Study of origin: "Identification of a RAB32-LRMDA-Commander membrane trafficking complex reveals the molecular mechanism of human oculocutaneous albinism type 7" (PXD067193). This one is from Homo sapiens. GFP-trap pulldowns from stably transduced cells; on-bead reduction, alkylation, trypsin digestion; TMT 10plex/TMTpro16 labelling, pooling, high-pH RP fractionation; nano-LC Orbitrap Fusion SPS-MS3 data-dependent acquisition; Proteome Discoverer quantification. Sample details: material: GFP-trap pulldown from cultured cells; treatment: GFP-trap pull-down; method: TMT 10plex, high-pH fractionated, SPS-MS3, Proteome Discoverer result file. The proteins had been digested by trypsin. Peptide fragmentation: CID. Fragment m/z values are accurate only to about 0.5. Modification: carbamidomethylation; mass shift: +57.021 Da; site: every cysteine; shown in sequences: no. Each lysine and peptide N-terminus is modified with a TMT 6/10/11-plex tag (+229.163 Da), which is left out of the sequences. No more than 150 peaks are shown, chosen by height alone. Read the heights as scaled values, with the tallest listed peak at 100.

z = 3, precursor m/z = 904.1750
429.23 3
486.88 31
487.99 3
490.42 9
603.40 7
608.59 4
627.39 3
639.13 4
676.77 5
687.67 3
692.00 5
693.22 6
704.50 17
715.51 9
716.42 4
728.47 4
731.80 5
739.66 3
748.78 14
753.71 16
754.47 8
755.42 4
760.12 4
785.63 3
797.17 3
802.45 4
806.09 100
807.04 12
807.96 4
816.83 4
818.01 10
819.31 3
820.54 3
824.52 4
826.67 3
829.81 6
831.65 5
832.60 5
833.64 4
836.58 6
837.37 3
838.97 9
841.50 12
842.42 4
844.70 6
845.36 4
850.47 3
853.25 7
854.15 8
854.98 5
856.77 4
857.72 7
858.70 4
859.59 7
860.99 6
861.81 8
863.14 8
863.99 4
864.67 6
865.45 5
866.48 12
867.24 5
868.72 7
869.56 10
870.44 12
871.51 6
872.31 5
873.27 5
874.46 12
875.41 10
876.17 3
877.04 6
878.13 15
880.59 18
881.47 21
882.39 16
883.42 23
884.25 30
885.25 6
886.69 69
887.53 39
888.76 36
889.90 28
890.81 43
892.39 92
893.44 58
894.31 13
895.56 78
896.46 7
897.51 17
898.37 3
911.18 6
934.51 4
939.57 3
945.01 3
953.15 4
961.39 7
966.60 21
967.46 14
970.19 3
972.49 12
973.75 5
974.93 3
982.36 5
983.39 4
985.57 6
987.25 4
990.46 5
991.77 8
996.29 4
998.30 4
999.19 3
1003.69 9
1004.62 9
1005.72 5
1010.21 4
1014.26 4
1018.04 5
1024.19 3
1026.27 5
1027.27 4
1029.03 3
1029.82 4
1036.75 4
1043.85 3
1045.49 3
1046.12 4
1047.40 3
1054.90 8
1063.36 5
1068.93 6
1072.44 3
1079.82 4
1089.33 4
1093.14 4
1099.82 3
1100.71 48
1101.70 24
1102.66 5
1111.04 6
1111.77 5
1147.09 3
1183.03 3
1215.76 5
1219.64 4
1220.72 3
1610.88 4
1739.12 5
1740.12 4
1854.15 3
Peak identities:
- 490.42: y2
- 603.40: y3
- 704.50: y4
- 890.81: y5
- 1003.69: y6
- 1100.71: y7
- 1215.76: y8
- 1739.12: y13
- 870.44: y13²⁺
- 1854.15: y14
- 972.49: b7
- 486.88: b7²⁺
- 748.78: b12²⁺
- 1610.88: b13
- 806.09: b13²⁺
- 1101.70: y7+i
- 1740.12: y13+i
Best candidate: ATRPSDDPLSLLDPLWTLNK - 0.99
Modifications: only the fixed ones | Molecular formula: C117[13C]8H202N28[15N]2O36 | Monoisotopic mass: 2709.5107 Da | Intensity explained: 23% | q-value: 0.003 | Observed mass: 2709.503 Da